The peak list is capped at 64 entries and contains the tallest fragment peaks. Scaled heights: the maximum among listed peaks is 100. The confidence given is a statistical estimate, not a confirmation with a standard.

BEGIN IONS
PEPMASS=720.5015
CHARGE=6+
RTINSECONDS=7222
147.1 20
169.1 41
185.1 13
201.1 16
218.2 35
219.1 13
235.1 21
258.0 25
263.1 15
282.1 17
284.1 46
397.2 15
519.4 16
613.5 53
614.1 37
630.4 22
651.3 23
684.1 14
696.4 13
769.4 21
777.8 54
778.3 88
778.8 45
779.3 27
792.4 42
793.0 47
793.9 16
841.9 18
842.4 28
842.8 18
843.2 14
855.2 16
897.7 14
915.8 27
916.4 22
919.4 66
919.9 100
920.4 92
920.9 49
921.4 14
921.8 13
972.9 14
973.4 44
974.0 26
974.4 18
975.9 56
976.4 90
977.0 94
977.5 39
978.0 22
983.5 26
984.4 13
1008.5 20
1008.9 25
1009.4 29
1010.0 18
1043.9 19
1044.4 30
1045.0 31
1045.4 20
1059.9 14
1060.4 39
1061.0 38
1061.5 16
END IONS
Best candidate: KAHC[Carbamidomethyl]LSEVEHDTM[Oxidation]PADLPAIAADFVEDQEVC[Carbamidomethyl]KNYAEAK, 90%
Modified residues: carbamidomethylation on C4, oxidation on M13 and carbamidomethylation on C31; Molecular formula: C184H285N49O65S3; Calculated monoisotopic mass: 4316.9664 Da; Precursor error: -0.3 ppm; Intensity explained: 26%; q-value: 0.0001; Protein's organism: Mus musculus; Order not shown by the fragments: K1-H3, C4-M13, P14-D16, P18-A19, I20-A21, A22-F24, V25-V30, C31-E36
Fragment matches:
919.9 b16^2
976.4 b17^2
778.3 b13^2
792.4 b22^3 or y13^2
169.1 b3^2
1060.4 b19^2
218.2 y2
983.5 y8
1008.5 y17^2
147.1 y1
841.9 y14^2
984.4 y8 isotope

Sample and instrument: Sample origin: Mus musculus. The proteins were cleaved with trypsin. Fragments were measured at unit resolution, so match them within 0.5 m/z.